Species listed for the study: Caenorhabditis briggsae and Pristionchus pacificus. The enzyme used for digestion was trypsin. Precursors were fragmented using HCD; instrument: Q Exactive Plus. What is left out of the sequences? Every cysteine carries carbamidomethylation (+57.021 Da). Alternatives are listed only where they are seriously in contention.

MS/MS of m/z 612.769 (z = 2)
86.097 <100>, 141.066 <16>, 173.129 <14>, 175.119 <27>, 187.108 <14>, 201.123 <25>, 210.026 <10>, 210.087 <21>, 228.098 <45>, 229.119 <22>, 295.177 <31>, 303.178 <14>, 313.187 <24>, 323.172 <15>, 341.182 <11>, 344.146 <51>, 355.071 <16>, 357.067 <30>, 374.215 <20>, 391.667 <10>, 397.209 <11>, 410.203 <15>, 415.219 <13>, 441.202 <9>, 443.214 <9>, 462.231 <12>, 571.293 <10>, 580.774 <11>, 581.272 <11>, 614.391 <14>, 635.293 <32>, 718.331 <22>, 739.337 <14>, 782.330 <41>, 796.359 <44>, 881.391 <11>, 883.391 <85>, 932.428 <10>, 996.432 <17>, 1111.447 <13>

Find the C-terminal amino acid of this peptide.
Arginine, symbol R.

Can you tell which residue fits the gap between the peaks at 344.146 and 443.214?
The peaks are 99.068 apart, matching valine (V) with residue mass 99.068.

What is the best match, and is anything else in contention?
LDDVM(ox)NM(ox)AQR
Match confidence: 0.99

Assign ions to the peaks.
m/z 86.097: immonium L/I
m/z 175.119: y1
m/z 201.123: a2
m/z 229.119: b2
m/z 303.178: y2
m/z 344.146: b3
m/z 374.215: y3
m/z 391.667: y6²⁺
m/z 415.219: a4
m/z 441.202: y7²⁺
m/z 443.214: b4
m/z 571.293: y5-CH4SO
m/z 580.774: parent-CH4SO²⁺
m/z 581.272: parent-CH4SO²⁺ M+1
m/z 635.293: y5
m/z 718.331: y6-CH4SO
m/z 782.330: y6
m/z 881.391: y7
m/z 932.428: y8-CH4SO
m/z 996.432: y8
m/z 1111.447: y9

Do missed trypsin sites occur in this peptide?
Zero.

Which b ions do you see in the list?
b2, b3 and b4.

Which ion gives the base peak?
Ion immonium L/I is the peak at m/z 86.097: the immonium ion of leucine or isoleucine.